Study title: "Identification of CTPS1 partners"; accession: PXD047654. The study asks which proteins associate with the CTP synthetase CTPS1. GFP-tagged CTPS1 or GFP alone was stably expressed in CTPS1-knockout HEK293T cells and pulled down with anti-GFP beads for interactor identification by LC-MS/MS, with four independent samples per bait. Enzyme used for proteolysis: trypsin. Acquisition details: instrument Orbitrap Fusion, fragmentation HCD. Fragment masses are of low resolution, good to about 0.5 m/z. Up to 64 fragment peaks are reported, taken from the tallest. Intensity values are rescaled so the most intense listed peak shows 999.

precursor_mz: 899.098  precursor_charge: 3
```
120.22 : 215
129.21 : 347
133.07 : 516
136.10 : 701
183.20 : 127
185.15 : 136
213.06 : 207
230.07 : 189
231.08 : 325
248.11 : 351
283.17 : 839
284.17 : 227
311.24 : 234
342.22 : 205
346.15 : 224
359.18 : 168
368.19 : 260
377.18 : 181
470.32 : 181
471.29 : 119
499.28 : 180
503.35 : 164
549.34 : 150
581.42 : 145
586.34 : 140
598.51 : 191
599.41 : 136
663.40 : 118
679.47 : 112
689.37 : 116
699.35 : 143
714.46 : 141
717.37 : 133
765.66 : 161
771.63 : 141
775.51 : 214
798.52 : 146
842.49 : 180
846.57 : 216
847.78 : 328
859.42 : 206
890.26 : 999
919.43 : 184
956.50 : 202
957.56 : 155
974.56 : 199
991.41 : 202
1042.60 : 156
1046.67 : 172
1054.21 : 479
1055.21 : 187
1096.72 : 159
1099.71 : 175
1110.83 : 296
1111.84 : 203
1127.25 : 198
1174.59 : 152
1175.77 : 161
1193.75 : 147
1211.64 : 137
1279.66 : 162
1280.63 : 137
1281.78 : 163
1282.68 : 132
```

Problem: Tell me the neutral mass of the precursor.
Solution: A neutral mass of 2694.272 Da follows from (m/z − 1.00728) × 3.

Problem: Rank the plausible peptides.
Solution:
* FYGYDNVKEYLESLQKELVEDN [0.99]

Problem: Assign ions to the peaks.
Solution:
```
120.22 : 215 [imm F]
129.21 : 347 [unassigned]
133.07 : 516 [y1]
136.10 : 701 [imm Y]
183.20 : 127 [unassigned]
185.15 : 136 [unassigned]
213.06 : 207 [unassigned]
230.07 : 189 [unassigned]
231.08 : 325 [y2-NH3]
248.11 : 351 [y2]
283.17 : 839 [a2]
284.17 : 227 [unassigned]
311.24 : 234 [b2]
342.22 : 205 [unassigned]
346.15 : 224 [unassigned]
359.18 : 168 [y3-H2O]
368.19 : 260 [b3]
377.18 : 181 [y3]
470.32 : 181 [unassigned]
471.29 : 119 [unassigned]
499.28 : 180 [unassigned]
503.35 : 164 [unassigned]
549.34 : 150 [unassigned]
581.42 : 145 [unassigned]
586.34 : 140 [unassigned]
598.51 : 191 [unassigned]
599.41 : 136 [unassigned]
663.40 : 118 [unassigned]
679.47 : 112 [unassigned]
689.37 : 116 [unassigned]
699.35 : 143 [unassigned]
714.46 : 141 [unassigned]
717.37 : 133 [unassigned]
765.66 : 161 [unassigned]
771.63 : 141 [unassigned]
775.51 : 214 [unassigned]
798.52 : 146 [unassigned]
842.49 : 180 [unassigned]
846.57 : 216 [y7 or y14-NH3++]
847.78 : 328 [unassigned]
859.42 : 206 [b7]
890.26 : 999 [unassigned]
919.43 : 184 [unassigned]
956.50 : 202 [y8-H2O]
957.56 : 155 [y8-H2O M+1]
974.56 : 199 [y8]
991.41 : 202 [unassigned]
1042.60 : 156 [unassigned]
1046.67 : 172 [unassigned]
1054.21 : 479 [b17++]
1055.21 : 187 [unassigned]
1096.72 : 159 [unassigned]
1099.71 : 175 [unassigned]
1110.83 : 296 [b18++]
1111.84 : 203 [unassigned]
1127.25 : 198 [unassigned]
1174.59 : 152 [y10]
1175.77 : 161 [unassigned]
1193.75 : 147 [unassigned]
1211.64 : 137 [unassigned]
1279.66 : 162 [b10]
1280.63 : 137 [b10 M+1]
1281.78 : 163 [unassigned]
1282.68 : 132 [unassigned]
```

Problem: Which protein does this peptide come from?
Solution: Cell division cycle-associated 7-like protein (CDCA7L, Q96GN5), residues 433 to 454.

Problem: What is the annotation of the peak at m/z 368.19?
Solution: The ion observed at m/z 368.19 is b3. It represents the first 3 residues (FYG), charge 1+.